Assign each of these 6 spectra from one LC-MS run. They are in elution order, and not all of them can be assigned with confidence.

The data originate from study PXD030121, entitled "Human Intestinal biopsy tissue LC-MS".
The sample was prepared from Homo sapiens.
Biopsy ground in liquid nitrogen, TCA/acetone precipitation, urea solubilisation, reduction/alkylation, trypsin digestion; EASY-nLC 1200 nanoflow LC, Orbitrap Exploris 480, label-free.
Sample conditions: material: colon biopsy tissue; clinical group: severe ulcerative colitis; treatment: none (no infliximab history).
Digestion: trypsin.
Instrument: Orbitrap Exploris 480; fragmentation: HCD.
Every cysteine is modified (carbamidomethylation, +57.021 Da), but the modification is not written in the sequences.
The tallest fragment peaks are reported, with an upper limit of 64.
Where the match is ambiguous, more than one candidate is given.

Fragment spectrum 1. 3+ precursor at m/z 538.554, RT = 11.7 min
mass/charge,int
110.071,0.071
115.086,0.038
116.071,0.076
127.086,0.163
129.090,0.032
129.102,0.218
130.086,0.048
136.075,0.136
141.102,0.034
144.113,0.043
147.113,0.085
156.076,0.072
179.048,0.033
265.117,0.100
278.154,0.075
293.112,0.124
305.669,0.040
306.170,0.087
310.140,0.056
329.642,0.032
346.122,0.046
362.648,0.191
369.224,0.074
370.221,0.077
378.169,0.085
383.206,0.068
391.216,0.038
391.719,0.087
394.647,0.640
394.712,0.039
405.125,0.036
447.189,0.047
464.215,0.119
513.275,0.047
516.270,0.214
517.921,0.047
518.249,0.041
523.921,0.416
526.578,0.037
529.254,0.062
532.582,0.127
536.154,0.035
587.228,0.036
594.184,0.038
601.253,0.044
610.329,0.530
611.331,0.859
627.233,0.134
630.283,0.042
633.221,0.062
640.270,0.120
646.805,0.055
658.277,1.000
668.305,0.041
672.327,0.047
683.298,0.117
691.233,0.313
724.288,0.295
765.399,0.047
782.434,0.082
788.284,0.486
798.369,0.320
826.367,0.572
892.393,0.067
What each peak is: 156.076 [y1 +H], 594.184 [y4 +CM(+15.99)M], 691.233 [y5 +P], 346.122 [y5++], 788.284 [y6 +P], 394.647 [y6++], 601.253 [b5], 658.277 [b6 +G], 329.642 [b6++], 378.169 [b7++ +P], 826.367 [b8 +A], 627.233 [y5-CH4SO], 724.288 [y6-CH4SO], 362.648 [y6-CH4SO++], 640.270 [b6-H2O], 630.283 [a6], 798.369 [a8], 405.125 [internal PCM(+15.99)], 633.221 [internal PPCM(+15.99)M], 110.071 [H immonium]
Best match: ERDEAGPAPPCM(+15.99)MH
Confidence: 0.50
Runners-up: ERDEAGPAPPCMM(+15.99)H (0.45)
Taxon: Homo sapiens

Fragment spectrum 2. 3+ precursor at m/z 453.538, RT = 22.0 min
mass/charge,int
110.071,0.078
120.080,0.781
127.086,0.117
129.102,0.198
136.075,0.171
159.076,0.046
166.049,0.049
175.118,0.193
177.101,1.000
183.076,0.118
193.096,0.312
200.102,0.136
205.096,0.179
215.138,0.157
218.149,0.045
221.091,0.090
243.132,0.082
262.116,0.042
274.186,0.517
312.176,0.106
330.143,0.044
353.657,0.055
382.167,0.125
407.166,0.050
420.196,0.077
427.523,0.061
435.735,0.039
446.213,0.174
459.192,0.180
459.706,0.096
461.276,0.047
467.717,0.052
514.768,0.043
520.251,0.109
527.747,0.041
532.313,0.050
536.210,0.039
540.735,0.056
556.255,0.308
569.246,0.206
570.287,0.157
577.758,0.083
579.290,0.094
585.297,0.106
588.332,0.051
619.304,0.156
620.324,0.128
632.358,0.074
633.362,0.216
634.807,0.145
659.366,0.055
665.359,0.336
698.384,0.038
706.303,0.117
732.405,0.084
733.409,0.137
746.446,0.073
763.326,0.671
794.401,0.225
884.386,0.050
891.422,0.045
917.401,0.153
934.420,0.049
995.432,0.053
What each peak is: 175.118 [y1 +R], 312.176 [y2 +H], 706.303 [y5 +SCF], 353.657 [y5++], 763.326 [y6 +G], 382.167 [y6++], 934.420 [y7 +K(+43.01)], 467.717 [y7++], 577.758 [y9++ +GY], 205.096 [b2 +GF], 262.116 [b3 +G], 917.401 [y7-NH3], 540.735 [y8-NH3++], 569.246 [y9-NH3++], 407.166 [b4-H2O], 177.101 [a2], 193.096 [internal GY-CO], 221.091 [internal GY], 110.071 [H immonium], 120.080 [F immonium], 136.075 [Y immonium]
Best match: GFGYK(+43.01)GSCFHR
Confidence: 0.70
Runners-up: (+43.01)-GFGYKGSCFHR (0.05)

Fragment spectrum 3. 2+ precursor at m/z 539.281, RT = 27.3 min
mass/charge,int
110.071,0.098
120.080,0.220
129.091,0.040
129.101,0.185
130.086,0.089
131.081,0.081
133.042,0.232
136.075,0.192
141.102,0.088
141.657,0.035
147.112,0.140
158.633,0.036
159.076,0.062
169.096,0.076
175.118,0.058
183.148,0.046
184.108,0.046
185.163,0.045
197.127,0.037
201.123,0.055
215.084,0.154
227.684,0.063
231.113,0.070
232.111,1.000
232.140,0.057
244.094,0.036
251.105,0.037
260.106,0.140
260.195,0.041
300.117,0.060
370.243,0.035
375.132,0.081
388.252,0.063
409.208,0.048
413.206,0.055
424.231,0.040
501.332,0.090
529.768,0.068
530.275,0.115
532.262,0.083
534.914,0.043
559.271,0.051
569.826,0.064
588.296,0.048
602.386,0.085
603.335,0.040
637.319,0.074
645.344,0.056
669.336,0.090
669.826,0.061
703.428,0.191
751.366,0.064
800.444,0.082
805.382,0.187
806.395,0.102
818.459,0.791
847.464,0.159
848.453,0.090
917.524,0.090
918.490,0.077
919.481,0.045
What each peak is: 147.112 [y1 +K], 260.195 [y2 +I], 388.252 [y3 +Q], 501.332 [y4 +L], 602.386 [y5 +T], 703.428 [y6 +T], 818.459 [y7 +N(+0.98)], 917.524 [y8 +V], 260.106 [b2 +CV], 375.132 [b3 +N(+0.98)], 129.101 [y1-H2O], 130.086 [y1-NH3], 370.243 [y3-H2O], 800.444 [y7-H2O], 133.042 [a1], 232.111 [a2], 530.275 [p-H2O++]
Best match: CVN(+0.98)TTLQIK
Confidence: 0.99
Modifications: deamidation on N3
Formula: C45H80N12O16S
Cleavages seen: 8 of 8
Taxon: Homo sapiens

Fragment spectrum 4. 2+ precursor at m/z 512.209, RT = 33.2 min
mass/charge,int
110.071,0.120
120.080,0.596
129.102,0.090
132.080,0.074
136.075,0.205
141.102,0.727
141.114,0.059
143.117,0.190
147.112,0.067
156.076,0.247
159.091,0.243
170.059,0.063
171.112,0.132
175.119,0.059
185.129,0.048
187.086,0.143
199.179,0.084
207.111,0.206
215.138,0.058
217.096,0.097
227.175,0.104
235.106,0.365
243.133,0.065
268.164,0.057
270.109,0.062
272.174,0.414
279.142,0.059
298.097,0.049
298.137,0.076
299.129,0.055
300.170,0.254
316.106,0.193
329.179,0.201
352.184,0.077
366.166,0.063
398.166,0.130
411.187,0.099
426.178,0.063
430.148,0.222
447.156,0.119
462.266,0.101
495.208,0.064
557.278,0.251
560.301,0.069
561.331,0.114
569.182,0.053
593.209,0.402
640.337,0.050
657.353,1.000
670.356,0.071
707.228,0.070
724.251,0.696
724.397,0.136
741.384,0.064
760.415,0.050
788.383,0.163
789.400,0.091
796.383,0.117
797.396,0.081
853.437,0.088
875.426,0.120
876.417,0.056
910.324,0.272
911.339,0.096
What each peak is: 156.076 [y1 +H], 316.106 [y2 +C], 430.148 [y3 +N], 593.209 [y4 +Y], 724.251 [y5 +M], 910.324 [y6 +W], 300.170 [b2 +IW], 298.097 [y2-H2O], 707.228 [y5-NH3], 447.156 [y6-NH3++], 272.174 [a2], 569.182 [internal MYNC], 110.071 [H immonium], 136.075 [Y immonium], 159.091 [W immonium]
Best match: IWMYNCH
Confidence: 0.99
Modifications: only the fixed ones
Formula: C46H62N12O11S2
Cleavages seen: 6 of 6
Taxon: Homo sapiens

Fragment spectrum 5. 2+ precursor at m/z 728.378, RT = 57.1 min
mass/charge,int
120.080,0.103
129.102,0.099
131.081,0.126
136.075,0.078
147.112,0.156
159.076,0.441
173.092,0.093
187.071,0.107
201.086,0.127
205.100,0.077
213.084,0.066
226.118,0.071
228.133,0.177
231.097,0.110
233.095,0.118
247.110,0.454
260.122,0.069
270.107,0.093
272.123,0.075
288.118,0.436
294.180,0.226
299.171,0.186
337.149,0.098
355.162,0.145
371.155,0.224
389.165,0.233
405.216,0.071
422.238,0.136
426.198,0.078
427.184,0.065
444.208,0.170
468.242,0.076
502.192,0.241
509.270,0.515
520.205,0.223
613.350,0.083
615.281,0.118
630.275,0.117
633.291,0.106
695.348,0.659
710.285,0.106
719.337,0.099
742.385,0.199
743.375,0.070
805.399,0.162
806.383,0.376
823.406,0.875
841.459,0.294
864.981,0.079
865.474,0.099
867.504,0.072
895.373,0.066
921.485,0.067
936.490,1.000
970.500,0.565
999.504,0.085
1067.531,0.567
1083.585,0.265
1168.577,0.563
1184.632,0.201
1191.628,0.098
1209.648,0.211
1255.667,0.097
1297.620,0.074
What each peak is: 247.110 [y2 +PM], 613.350 [y5 +RPL], 742.385 [y6 +E], 841.459 [y7 +V], 970.500 [y8 +E], 1083.585 [y9 +L], 1184.632 [y10 +T], 1255.667 [y11 +A], 201.086 [b2 +EA], 272.123 [b3 +A], 999.504 [b9], 1209.648 [b11 +PL], 355.162 [b4-H2O], 468.242 [b5-H2O], 1191.628 [b11-H2O], 173.092 [a2]
Best match: EAATLEVERPLPM
Confidence: 0.99
Modifications: none
Formula: C63H106N16O21S
Cleavages seen: 9 of 12
Taxon: Homo sapiens

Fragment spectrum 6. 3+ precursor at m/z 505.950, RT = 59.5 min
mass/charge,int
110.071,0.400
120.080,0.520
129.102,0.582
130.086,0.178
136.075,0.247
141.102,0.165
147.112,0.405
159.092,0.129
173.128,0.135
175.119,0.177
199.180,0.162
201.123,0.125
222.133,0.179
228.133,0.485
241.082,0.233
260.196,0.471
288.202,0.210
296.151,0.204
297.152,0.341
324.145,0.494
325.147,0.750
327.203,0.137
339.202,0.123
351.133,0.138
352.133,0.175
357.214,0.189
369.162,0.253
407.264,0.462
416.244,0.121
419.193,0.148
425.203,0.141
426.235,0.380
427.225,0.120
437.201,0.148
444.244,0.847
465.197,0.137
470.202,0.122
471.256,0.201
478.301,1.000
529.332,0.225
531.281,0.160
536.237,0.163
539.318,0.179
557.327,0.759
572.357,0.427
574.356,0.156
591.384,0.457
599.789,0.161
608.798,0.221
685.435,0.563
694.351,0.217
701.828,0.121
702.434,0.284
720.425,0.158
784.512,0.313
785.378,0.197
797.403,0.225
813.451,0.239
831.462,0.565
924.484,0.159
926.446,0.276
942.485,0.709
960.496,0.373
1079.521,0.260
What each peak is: 147.112 [y1 +K], 260.196 [y2 +L], 407.264 [y3 +F], 478.301 [y4 +A], 591.384 [y5 +I], 720.425 [y6 +E], 831.462 [y7 +E(-18.01)], 357.214 [b3 +KVE], 444.244 [b4 +S], 557.327 [b5 +L], 129.102 [y1-H2O], 130.086 [y1-NH3], 574.356 [y5-NH3], 813.451 [y7-H2O], 942.485 [y8-NH3], 471.256 [y8-H2O++], 339.202 [b3-H2O], 426.235 [b4-H2O], 539.318 [b5-H2O], 529.332 [a5], 173.128 [internal SL-CO], 201.123 [internal SL], 241.082 [internal E(-18.01)E], 425.203 [internal E(-18.01)EIA], 120.080 [F immonium]
Best match: KVESLQE(-18.01)EIAFLK
Confidence: 0.80
Runners-up: KVESLQEE(-18.01)IAFLK (0.10)
Taxon: Homo sapiens